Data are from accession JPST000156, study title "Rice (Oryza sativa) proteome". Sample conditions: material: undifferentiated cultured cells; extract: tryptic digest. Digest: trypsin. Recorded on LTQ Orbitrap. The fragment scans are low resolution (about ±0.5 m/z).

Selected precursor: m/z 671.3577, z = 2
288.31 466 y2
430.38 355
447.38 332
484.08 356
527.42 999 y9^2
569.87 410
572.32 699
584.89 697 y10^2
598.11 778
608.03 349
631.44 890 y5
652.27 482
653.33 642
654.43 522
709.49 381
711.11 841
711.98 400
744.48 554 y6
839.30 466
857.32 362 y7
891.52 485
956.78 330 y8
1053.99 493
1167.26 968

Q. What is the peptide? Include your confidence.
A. (+42.01)-MDPVLLDDIIR (confidence 99%)

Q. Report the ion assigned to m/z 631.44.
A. Peak at m/z 631.44, assigned y5: the last 5 residues (DDIIR), charge 1+.

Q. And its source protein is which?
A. Serine/threonine-protein phosphatase (Os02g0820000, Q0DWD5), residues 28 to 38; it is shared, with other genes numbering 1.